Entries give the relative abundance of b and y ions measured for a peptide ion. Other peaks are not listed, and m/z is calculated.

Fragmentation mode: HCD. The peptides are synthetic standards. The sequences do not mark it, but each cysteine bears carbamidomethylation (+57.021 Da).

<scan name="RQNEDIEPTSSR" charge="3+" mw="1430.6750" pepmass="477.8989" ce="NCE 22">
<ms2>
  <pt mz="262.151" intensity="1" label="y2"/>
  <pt mz="274.145" intensity="61" label="y5++"/>
  <pt mz="285.167" intensity="1" label="b2"/>
  <pt mz="322.143" intensity="9" label="b5++"/>
  <pt mz="338.667" intensity="2" label="y6++"/>
  <pt mz="349.183" intensity="5" label="y3"/>
  <pt mz="378.685" intensity="7" label="b6++"/>
  <pt mz="399.210" intensity="2" label="b3"/>
  <pt mz="443.207" intensity="6" label="b7++"/>
  <pt mz="450.231" intensity="7" label="y4"/>
  <pt mz="528.253" intensity="4" label="b4"/>
  <pt mz="547.283" intensity="100" label="y5"/>
  <pt mz="643.279" intensity="53" label="b5"/>
  <pt mz="676.326" intensity="13" label="y6"/>
  <pt mz="756.363" intensity="44" label="b6"/>
  <pt mz="789.410" intensity="1" label="y7"/>
  <pt mz="885.406" intensity="29" label="b7"/>
</ms2>
</scan>

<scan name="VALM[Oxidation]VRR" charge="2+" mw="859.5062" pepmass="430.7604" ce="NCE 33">
<ms2>
  <pt mz="171.113" intensity="44" label="b2"/>
  <pt mz="175.119" intensity="100" label="y1"/>
  <pt mz="284.197" intensity="11" label="b3"/>
  <pt mz="331.220" intensity="5" label="y2"/>
  <pt mz="345.708" intensity="8" label="y5++"/>
  <pt mz="381.226" intensity="12" label="y6++"/>
  <pt mz="430.288" intensity="50" label="y3"/>
  <pt mz="577.324" intensity="4" label="y4"/>
  <pt mz="686.402" intensity="10" label="b6"/>
  <pt mz="690.408" intensity="4" label="y5"/>
</ms2>
</scan>

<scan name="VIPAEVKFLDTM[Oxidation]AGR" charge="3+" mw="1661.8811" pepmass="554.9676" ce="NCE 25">
<ms2>
  <pt mz="213.160" intensity="14" label="b2"/>
  <pt mz="551.261" intensity="4" label="y5"/>
  <pt mz="577.305" intensity="4" label="y10++"/>
  <pt mz="641.827" intensity="7" label="y11++"/>
  <pt mz="666.288" intensity="2" label="y6"/>
  <pt mz="677.345" intensity="9" label="y12++"/>
  <pt mz="725.872" intensity="100" label="y13++"/>
  <pt mz="926.440" intensity="4" label="y8"/>
</ms2>
</scan>

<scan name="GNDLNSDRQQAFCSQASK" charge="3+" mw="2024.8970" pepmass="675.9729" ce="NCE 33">
<ms2>
  <pt mz="147.113" intensity="13" label="y1"/>
  <pt mz="172.072" intensity="34" label="b2"/>
  <pt mz="234.145" intensity="28" label="y2"/>
  <pt mz="287.099" intensity="65" label="b3"/>
  <pt mz="305.182" intensity="22" label="y3"/>
  <pt mz="340.655" intensity="1" label="y6++"/>
  <pt mz="400.183" intensity="5" label="b4"/>
  <pt mz="414.189" intensity="3" label="y7++"/>
  <pt mz="433.241" intensity="7" label="y4"/>
  <pt mz="520.273" intensity="24" label="y5"/>
  <pt mz="564.755" intensity="2" label="b10++"/>
  <pt mz="600.274" intensity="3" label="b11++"/>
  <pt mz="655.817" intensity="18" label="y11++"/>
  <pt mz="680.303" intensity="34" label="y6"/>
  <pt mz="713.331" intensity="12" label="y12++"/>
  <pt mz="756.847" intensity="51" label="y13++"/>
  <pt mz="797.339" intensity="3" label="b14++"/>
  <pt mz="813.868" intensity="100" label="y14++"/>
  <pt mz="827.372" intensity="34" label="y7"/>
  <pt mz="870.410" intensity="31" label="y15++"/>
  <pt mz="872.386" intensity="2" label="b8"/>
  <pt mz="898.409" intensity="23" label="y8"/>
  <pt mz="927.924" intensity="29" label="y16++"/>
  <pt mz="940.403" intensity="1" label="b17++"/>
  <pt mz="1000.444" intensity="4" label="b9"/>
  <pt mz="1026.467" intensity="4" label="y9"/>
  <pt mz="1128.503" intensity="2" label="b10"/>
  <pt mz="1154.526" intensity="2" label="y10"/>
  <pt mz="1199.540" intensity="3" label="b11"/>
  <pt mz="1506.639" intensity="1" label="b13"/>
  <pt mz="1593.671" intensity="1" label="b14"/>
</ms2>
</scan>

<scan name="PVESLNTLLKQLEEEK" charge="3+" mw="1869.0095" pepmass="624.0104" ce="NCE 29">
<ms2>
  <pt mz="147.113" intensity="4" label="y1"/>
  <pt mz="197.128" intensity="24" label="b2"/>
  <pt mz="276.155" intensity="9" label="y2"/>
  <pt mz="326.171" intensity="7" label="b3"/>
  <pt mz="405.198" intensity="3" label="y3"/>
  <pt mz="413.203" intensity="1" label="b4"/>
  <pt mz="452.243" intensity="3" label="y7++"/>
  <pt mz="508.785" intensity="3" label="y8++"/>
  <pt mz="534.241" intensity="3" label="y4"/>
  <pt mz="612.353" intensity="3" label="b11++"/>
  <pt mz="615.851" intensity="1" label="y10++"/>
  <pt mz="640.330" intensity="4" label="b6"/>
  <pt mz="647.325" intensity="4" label="y5"/>
  <pt mz="672.872" intensity="4" label="y11++"/>
  <pt mz="729.414" intensity="6" label="y12++"/>
  <pt mz="741.378" intensity="4" label="b7"/>
  <pt mz="772.930" intensity="23" label="y13++"/>
  <pt mz="775.383" intensity="9" label="y6"/>
  <pt mz="797.938" intensity="3" label="b14++"/>
  <pt mz="837.451" intensity="100" label="y14++"/>
  <pt mz="854.462" intensity="3" label="b8"/>
  <pt mz="886.986" intensity="37" label="y15++"/>
  <pt mz="903.478" intensity="10" label="y7"/>
  <pt mz="967.546" intensity="1" label="b9"/>
  <pt mz="1016.562" intensity="9" label="y8"/>
  <pt mz="1129.646" intensity="3" label="y9"/>
  <pt mz="1230.694" intensity="1" label="y10"/>
</ms2>
</scan>

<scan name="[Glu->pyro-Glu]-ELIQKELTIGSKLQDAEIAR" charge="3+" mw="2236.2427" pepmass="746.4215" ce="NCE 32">
<ms2>
  <pt mz="175.119" intensity="26" label="y1"/>
  <pt mz="225.123" intensity="6" label="b2"/>
  <pt mz="246.156" intensity="8" label="y2"/>
  <pt mz="338.207" intensity="23" label="b3"/>
  <pt mz="359.240" intensity="15" label="y3"/>
  <pt mz="458.248" intensity="5" label="y8++"/>
  <pt mz="466.266" intensity="7" label="b4"/>
  <pt mz="469.271" intensity="7" label="b8++"/>
  <pt mz="488.283" intensity="13" label="y4"/>
  <pt mz="522.296" intensity="20" label="y9++"/>
  <pt mz="559.320" intensity="46" label="y5"/>
  <pt mz="565.812" intensity="8" label="y10++"/>
  <pt mz="594.323" intensity="32" label="y11++"/>
  <pt mz="650.865" intensity="21" label="y12++"/>
  <pt mz="674.347" intensity="59" label="y6"/>
  <pt mz="701.388" intensity="31" label="y13++"/>
  <pt mz="718.430" intensity="17" label="b13++"/>
  <pt mz="723.404" intensity="26" label="b6"/>
  <pt mz="757.930" intensity="40" label="y14++"/>
  <pt mz="802.405" intensity="100" label="y7"/>
  <pt mz="822.452" intensity="50" label="y15++"/>
  <pt mz="836.488" intensity="15" label="b7"/>
  <pt mz="839.972" intensity="6" label="b15++"/>
  <pt mz="886.499" intensity="51" label="y16++"/>
  <pt mz="915.489" intensity="79" label="y8"/>
  <pt mz="937.535" intensity="11" label="b8"/>
  <pt mz="950.529" intensity="12" label="y17++"/>
  <pt mz="1043.584" intensity="10" label="y9"/>
  <pt mz="1050.619" intensity="7" label="b9"/>
  <pt mz="1130.616" intensity="7" label="y10"/>
  <pt mz="1187.638" intensity="27" label="y11"/>
  <pt mz="1194.673" intensity="6" label="b11"/>
  <pt mz="1300.722" intensity="5" label="y12"/>
  <pt mz="1401.770" intensity="5" label="y13"/>
</ms2>
</scan>

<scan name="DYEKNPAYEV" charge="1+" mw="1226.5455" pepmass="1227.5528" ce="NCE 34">
<ms2>
  <pt mz="247.129" intensity="3" label="y2"/>
  <pt mz="279.098" intensity="42" label="b2"/>
  <pt mz="408.140" intensity="33" label="b3"/>
  <pt mz="410.192" intensity="14" label="y3"/>
  <pt mz="481.229" intensity="2" label="y4"/>
  <pt mz="536.235" intensity="15" label="b4"/>
  <pt mz="578.282" intensity="62" label="y5"/>
  <pt mz="650.278" intensity="100" label="b5"/>
  <pt mz="692.325" intensity="7" label="y6"/>
  <pt mz="747.331" intensity="8" label="b6"/>
  <pt mz="818.368" intensity="12" label="b7"/>
  <pt mz="820.420" intensity="6" label="y7"/>
  <pt mz="981.431" intensity="10" label="b8"/>
  <pt mz="1110.474" intensity="5" label="b9"/>
</ms2>
</scan>

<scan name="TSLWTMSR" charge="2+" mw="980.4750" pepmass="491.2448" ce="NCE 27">
<ms2>
  <pt mz="175.119" intensity="9" label="y1"/>
  <pt mz="189.087" intensity="21" label="b2"/>
  <pt mz="302.171" intensity="6" label="b3"/>
  <pt mz="340.663" intensity="2" label="y5++"/>
  <pt mz="393.191" intensity="11" label="y3"/>
  <pt mz="397.205" intensity="8" label="y6++"/>
  <pt mz="488.250" intensity="5" label="b4"/>
  <pt mz="494.239" intensity="69" label="y4"/>
  <pt mz="680.318" intensity="100" label="y5"/>
  <pt mz="793.403" intensity="39" label="y6"/>
  <pt mz="880.435" intensity="8" label="y7"/>
</ms2>
</scan>

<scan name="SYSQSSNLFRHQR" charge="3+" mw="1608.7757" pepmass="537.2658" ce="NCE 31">
<ms2>
  <pt mz="175.119" intensity="3" label="y1"/>
  <pt mz="251.103" intensity="9" label="b2"/>
  <pt mz="338.135" intensity="1" label="b3"/>
  <pt mz="440.236" intensity="1" label="y3"/>
  <pt mz="529.286" intensity="6" label="y8++"/>
  <pt mz="572.802" intensity="24" label="y9++"/>
  <pt mz="636.831" intensity="16" label="y10++"/>
  <pt mz="680.347" intensity="100" label="y11++"/>
  <pt mz="761.879" intensity="2" label="y12++"/>
</ms2>
</scan>

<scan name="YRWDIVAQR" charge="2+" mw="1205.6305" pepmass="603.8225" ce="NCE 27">
<ms2>
  <pt mz="175.119" intensity="61" label="y1"/>
  <pt mz="320.172" intensity="32" label="b2"/>
  <pt mz="374.215" intensity="11" label="y3"/>
  <pt mz="473.283" intensity="15" label="y4"/>
  <pt mz="586.367" intensity="100" label="y5"/>
  <pt mz="621.278" intensity="89" label="b4"/>
  <pt mz="701.394" intensity="19" label="y6"/>
  <pt mz="734.362" intensity="21" label="b5"/>
  <pt mz="833.430" intensity="34" label="b6"/>
  <pt mz="887.473" intensity="98" label="y7"/>
  <pt mz="904.468" intensity="22" label="b7"/>
  <pt mz="1032.526" intensity="55" label="b8"/>
</ms2>
</scan>

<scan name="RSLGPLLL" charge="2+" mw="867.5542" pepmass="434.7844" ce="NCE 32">
<ms2>
  <pt mz="132.102" intensity="20" label="y1"/>
  <pt mz="245.186" intensity="12" label="y2"/>
  <pt mz="256.153" intensity="5" label="b5++"/>
  <pt mz="414.246" intensity="42" label="b4"/>
  <pt mz="511.299" intensity="3" label="b5"/>
  <pt mz="624.383" intensity="100" label="b6"/>
  <pt mz="737.467" intensity="26" label="b7"/>
</ms2>
</scan>

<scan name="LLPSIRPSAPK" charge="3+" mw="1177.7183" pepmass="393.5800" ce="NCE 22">
<ms2>
  <pt mz="227.175" intensity="8" label="b2"/>
  <pt mz="244.166" intensity="3" label="y2"/>
  <pt mz="428.256" intensity="3" label="y8++"/>
  <pt mz="476.782" intensity="100" label="y9++"/>
  <pt mz="533.324" intensity="2" label="y10++"/>
</ms2>
</scan>